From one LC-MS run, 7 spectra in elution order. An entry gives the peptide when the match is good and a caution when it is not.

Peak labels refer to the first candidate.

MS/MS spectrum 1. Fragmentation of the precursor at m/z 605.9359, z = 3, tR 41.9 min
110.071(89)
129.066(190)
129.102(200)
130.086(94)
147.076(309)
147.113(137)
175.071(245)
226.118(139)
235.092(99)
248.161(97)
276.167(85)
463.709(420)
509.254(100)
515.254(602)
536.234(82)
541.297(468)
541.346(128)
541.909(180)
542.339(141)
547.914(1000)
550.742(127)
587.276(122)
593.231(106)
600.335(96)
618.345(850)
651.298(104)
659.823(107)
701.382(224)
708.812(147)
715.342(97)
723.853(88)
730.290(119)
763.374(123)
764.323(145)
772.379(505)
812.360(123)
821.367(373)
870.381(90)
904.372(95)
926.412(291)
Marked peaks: 110.071 [imm(H)], 129.102 [y1-18], 130.086 [y1-17], 147.076 [a2], 147.113 [y1], 175.071 [b2], 226.118 [int(PQ)], 248.161 [y2], 547.914 [y14^3+], 550.742 [b10-98^2+], 593.231 [int(PQDHD)], 600.335 [y6-18], 618.345 [y6], 651.298 [y11^2+], 659.823 [y12-98^2+], 701.382 [y7-98], 708.812 [y12^2+], 723.853 [y13-98^2+], 730.290 [int(PQDHDH)], 764.323 [y13-17^2+], 772.379 [y14-98^2+], 812.360 [y14-18^2+], 821.367 [y14^2+]
Possible sequences: {"SSPQDHDHLT(+79.97)PTATTK": "98%"}
Theoretical neutral mass: 1814.7836 Da | Mass error: +1.2 ppm | From protein: Oxysterol-binding protein homolog 3 (OSH3, P38713) | Location: 343-358 | Organism: Saccharomyces cerevisiae | Observed mass: 1814.786 Da | Order taken from the database: P3-Q4, H6-T10, P11-T14

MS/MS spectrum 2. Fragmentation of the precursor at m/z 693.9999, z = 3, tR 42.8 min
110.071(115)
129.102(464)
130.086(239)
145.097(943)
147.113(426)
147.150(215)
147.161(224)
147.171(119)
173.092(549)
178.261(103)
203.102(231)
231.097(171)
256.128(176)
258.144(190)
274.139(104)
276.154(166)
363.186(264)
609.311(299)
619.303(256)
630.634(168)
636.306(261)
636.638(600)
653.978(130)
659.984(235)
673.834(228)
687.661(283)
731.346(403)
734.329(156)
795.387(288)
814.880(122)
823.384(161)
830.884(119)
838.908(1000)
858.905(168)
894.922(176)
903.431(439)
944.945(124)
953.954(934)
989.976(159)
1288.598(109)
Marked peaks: 129.102 [y1-18], 130.086 [y1-17], 145.097 [a2], 147.113 [y1], 173.092 [b2], 203.102 [int(TE-28)], 231.097 [int(TE)], 256.128 [b3-18], 258.144 [y2-18], 274.139 [b3], 276.154 [y2], 363.186 [y3], 609.311 [y11^2+], 619.303 [y6], 636.306 [y17^3+], 636.638 [y17^3+ 13C], 659.984 [y18^3+], 673.834 [y12^2+], 687.661 [precursor-18^3+], 731.346 [y13^2+], 734.329 [y7], 795.387 [y14^2+], 814.880 [b15-17^2+], 823.384 [b15^2+], 838.908 [y15^2+], 858.905 [b16^2+], 894.922 [y16-17^2+], 903.431 [y16^2+], 944.945 [y17-18^2+], 953.954 [y17^2+]
Possible sequences: {"TATESKDELRVDDANASEK via the M+1 peak": "99%"}
Theoretical neutral mass: 2077.9764 Da | From protein: Putative tyrosine-protein phosphatase OCA6 (OCA6, Q12454) | Location: 187-205 | Organism: Saccharomyces cerevisiae | Observed mass: 2078.978 Da (M+1 peak) | Order taken from the database: L9-D12, A14-N15

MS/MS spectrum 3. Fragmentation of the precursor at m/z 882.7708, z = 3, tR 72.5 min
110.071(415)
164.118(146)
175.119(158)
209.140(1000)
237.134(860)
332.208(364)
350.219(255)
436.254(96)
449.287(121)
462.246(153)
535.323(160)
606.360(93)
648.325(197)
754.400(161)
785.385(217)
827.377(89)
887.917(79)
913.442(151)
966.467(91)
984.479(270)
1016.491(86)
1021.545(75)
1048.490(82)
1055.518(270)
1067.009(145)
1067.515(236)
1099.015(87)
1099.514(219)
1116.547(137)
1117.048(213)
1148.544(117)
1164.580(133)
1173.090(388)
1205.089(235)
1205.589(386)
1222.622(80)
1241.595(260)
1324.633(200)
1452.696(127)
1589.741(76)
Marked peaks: 110.071 [imm(H)], 175.119 [y1], 209.140 [a2], 237.134 [b2], 332.208 [b3-18], 350.219 [b3], 449.287 [b4], 462.246 [y3], 648.325 [y4], 785.385 [y5], 827.377 [y12^2+], 913.442 [y6], 966.467 [y7-18], 984.479 [y7], 1016.491 [y17-64^2+], 1048.490 [y17^2+], 1055.518 [y8], 1067.009 [y18-64^2+], 1067.515 [y18-64^2+ 13C], 1099.015 [y18^2+], 1099.514 [y18^2+ 13C], 1116.547 [y19-64^2+], 1117.048 [y19-64^2+ 13C], 1148.544 [y19^2+], 1173.090 [y20-64^2+], 1205.089 [y20^2+], 1205.589 [y20^2+ 13C], 1241.595 [y9], 1324.633 [y10-64], 1452.696 [y11-64], 1589.741 [y12-64]
Possible sequences: {"HVIVTTGVGQHQM(+15.99)WAAQHWTWR via the M+1 peak": "99%"}
Theoretical neutral mass: 2644.2870 Da | From protein: Acetolactate synthase catalytic subunit, mitochondrial (ILV2, P07342) | Location: 490-511 | Organism: Saccharomyces cerevisiae | Observed mass: 2645.291 Da (M+1 peak) | Order taken from the database: H1-V2, T6-Q10, H11-M13, T20-W21

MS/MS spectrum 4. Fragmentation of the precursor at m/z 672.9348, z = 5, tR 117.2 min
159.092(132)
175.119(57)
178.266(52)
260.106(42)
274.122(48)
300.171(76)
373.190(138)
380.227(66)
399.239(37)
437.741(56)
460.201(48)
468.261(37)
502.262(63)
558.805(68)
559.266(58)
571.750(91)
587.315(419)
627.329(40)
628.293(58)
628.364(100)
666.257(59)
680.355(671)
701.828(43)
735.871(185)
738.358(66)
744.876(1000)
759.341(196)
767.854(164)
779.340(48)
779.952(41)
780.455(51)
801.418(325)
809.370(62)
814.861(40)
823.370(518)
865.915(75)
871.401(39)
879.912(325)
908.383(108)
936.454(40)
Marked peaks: 159.092 [imm(W)], 175.119 [y1], 380.227 [y6^2+], 437.741 [y7^2+], 502.262 [y8^2+], 558.805 [y9^2+], 571.750 [b9^2+], 587.315 [y10^2+], 628.293 [b10^2+], 666.257 [b5], 680.355 [y11^2+], 701.828 [b11^2+], 735.871 [y12-18^2+], 738.358 [int(PHIFDQ)], 744.876 [y12^2+], 759.341 [b12^2+], 779.340 [b6], 801.418 [y13^2+], 814.861 [b13-17^2+], 823.370 [b13^2+], 871.401 [b14-17^2+], 879.912 [b14^2+], 908.383 [b7], 936.454 [b15^2+]
Possible sequences: {"KC(+57.02)FDDIEPHIFDQLIEWGLEDRELSVR via the M+1 peak": "99%"}
Theoretical neutral mass: 3358.6292 Da | From protein: Condensin complex subunit 3 (YCG1, Q06680) | Location: 266-292 | Organism: Saccharomyces cerevisiae | Observed mass: 3359.638 Da (M+1 peak) | Order taken from the database: K1-D5, P8-H9, R22-V26

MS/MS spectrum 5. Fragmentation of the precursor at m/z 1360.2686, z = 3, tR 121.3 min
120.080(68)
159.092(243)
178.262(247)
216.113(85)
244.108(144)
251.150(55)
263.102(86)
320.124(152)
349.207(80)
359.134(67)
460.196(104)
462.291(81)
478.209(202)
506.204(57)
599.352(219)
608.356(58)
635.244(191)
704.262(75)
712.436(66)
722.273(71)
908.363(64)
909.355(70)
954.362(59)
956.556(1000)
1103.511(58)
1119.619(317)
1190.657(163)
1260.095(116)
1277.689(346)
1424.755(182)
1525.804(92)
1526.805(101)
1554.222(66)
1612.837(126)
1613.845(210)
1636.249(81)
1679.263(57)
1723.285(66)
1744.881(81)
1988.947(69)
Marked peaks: 120.080 [imm(F)], 159.092 [imm(W)], 216.113 [int(GW-28)], 244.108 [int(GW)], 251.150 [int(LH)], 263.102 [b2], 320.124 [b3], 349.207 [y3], 359.134 [int(DGW)], 462.291 [y4], 478.209 [a4], 506.204 [b4], 599.352 [y5], 608.356 [int(PFLHL)], 635.244 [b5], 704.262 [b6-18], 712.436 [y6], 722.273 [b6], 954.362 [b8-18], 956.556 [y8], 1119.619 [y9], 1190.657 [y10], 1277.689 [y11], 1424.755 [y12], 1525.804 [y13], 1526.805 [y13 13C], 1612.837 [y14], 1613.845 [y14 13C]
Possible sequences: {"FDGWESSYGDDTTVSNISEDEMSTFSAYPFLHLTTK via the M+1 peak": "65%", "FDGWESSYGDDTTVSN(+0.98)ISEDEMSTFSAYPFLHLTTK": "25%"}
From protein: Carbon catabolite-derepressing protein kinase (SNF1, P06782) | Location: 586-621 | Organism: Saccharomyces cerevisiae | Observed mass: 4077.784 Da (M+1 peak)

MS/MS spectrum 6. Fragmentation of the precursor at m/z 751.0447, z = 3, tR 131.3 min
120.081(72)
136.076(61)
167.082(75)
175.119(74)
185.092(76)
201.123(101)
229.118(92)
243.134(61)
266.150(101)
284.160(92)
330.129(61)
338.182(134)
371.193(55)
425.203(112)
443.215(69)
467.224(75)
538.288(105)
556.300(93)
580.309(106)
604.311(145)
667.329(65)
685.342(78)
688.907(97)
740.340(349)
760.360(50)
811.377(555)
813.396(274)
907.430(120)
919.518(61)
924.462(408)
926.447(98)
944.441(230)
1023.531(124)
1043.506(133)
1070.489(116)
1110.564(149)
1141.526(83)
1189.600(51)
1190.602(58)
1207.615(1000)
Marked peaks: 136.076 [imm(Y)], 167.082 [int(PS-18)], 175.119 [y1], 185.092 [int(PS)], 243.134 [int(EL)], 266.150 [int(VPS-18)], 284.160 [int(VPS)], 330.129 [b3], 338.182 [y2], 371.193 [int(LEQ)], 425.203 [b4-18], 443.215 [b4], 467.224 [y3], 538.288 [b5-18], 556.300 [b5], 580.309 [y4], 604.311 [y10^2+], 667.329 [b6-18], 685.342 [b6], 740.340 [y5], 811.377 [y6], 813.396 [b7], 907.430 [y7-17], 924.462 [y7], 944.441 [b8], 1023.531 [y8], 1043.506 [b9], 1110.564 [y9], 1189.600 [y10-18], 1190.602 [y10-18 13C], 1207.615 [y10]
Possible sequences: {"EAELLEQMVPSVLAC(+57.02)LEYR via the M+1 peak": "99%"}
Theoretical neutral mass: 2249.1072 Da | From protein: Coatomer subunit beta (SEC26, P41810) | Location: 131-149 | Organism: Saccharomyces cerevisiae | Observed mass: 2250.112 Da (M+1 peak) | Order taken from the database: E1-E3

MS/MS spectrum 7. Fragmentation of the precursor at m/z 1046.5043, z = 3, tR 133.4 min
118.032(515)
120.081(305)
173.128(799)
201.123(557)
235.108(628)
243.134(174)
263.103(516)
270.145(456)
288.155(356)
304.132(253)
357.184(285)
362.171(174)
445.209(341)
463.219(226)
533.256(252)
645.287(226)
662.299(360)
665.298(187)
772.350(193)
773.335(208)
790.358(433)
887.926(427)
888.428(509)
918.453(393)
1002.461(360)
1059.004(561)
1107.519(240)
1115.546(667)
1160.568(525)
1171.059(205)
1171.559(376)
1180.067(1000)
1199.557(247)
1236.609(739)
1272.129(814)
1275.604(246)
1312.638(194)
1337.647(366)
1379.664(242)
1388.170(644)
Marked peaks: 120.081 [imm(F)], 173.128 [int(VT-28)], 201.123 [int(VT)], 235.108 [a2], 243.134 [int(IE)], 263.103 [b2], 304.132 [int(TMA)], 362.171 [b3], 445.209 [b4-18], 463.219 [b4], 533.256 [y4], 662.299 [y5], 665.298 [b6], 772.350 [y6-18], 773.335 [y6-17], 790.358 [y6], 887.926 [y14^2+], 888.428 [y14^2+ 13C], 918.453 [y7], 1002.461 [y16^2+], 1059.004 [y17^2+], 1115.546 [y18^2+], 1171.059 [y19-18^2+], 1171.559 [y19-17^2+], 1180.067 [y19^2+], 1236.609 [y20^2+], 1272.129 [y21^2+], 1275.604 [y10], 1337.647 [y22^2+], 1379.664 [y23-17^2+], 1388.170 [y23^2+]
Possible sequences: {"DFVTMAIEIINDIRDDDIEKQEQEEK via the M+1 peak": "99%"}
Theoretical neutral mass: 3135.4918 Da | From protein: Condensin complex subunit 3 (YCG1, Q06680) | Location: 477-502 | Organism: Saccharomyces cerevisiae | Observed mass: 3136.491 Da (M+1 peak) | Order taken from the database: D1-F2, N11-D12, I13-D16, D17-E19, Q23-K26

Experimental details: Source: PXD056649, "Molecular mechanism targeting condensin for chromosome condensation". This sample is of Saccharomyces cerevisiae origin. Digested with trypsin. MS/MS acquired on Orbitrap Fusion Lumos.